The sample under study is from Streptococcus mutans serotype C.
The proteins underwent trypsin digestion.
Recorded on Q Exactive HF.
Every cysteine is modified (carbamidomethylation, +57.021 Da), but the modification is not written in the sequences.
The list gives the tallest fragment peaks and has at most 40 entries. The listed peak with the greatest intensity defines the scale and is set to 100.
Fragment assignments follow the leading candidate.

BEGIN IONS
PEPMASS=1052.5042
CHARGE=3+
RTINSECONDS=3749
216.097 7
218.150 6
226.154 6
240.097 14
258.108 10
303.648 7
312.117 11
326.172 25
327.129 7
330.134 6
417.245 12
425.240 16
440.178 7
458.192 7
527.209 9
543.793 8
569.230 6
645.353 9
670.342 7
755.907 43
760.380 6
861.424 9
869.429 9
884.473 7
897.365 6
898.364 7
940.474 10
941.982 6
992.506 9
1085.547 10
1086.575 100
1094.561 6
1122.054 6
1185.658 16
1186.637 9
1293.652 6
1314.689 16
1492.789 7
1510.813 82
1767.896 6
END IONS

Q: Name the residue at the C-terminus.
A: Lysine (K)

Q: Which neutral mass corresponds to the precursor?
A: 3154.491 Da [(m/z − 1.00728) × 3].

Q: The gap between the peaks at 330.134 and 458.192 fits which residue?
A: The gap equals 128.058 and corresponds to glutamine (Q), which has a residue mass of 128.059.

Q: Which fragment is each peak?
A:
218.150 y2
417.245 y4
645.353 y6
760.380 y7
861.424 y8
1086.575 y10
543.793 y10++
1185.658 y11
1314.689 y12
1510.813 y14
755.907 y14++
884.473 y17++
941.982 y18++
992.506 y19++
1085.547 y21++
330.134 b3
458.192 b4
1492.789 y14-H2O
312.117 b3-H2O
440.178 b4-H2O
527.209 b5-H2O
897.365 b8-H2O
898.364 b8-NH3
216.097 int(QS)
226.154 int(PK)
240.097 int(EQ-H2O)
258.108 int(EQ)
326.172 int(PVE)
425.240 int(PVEV)
670.342 int(PKTDLD)

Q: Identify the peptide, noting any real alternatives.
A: {"EAEQSQNQAGETN[Deamidated]GSIPVEVPKTDLDQAAK": "98%"}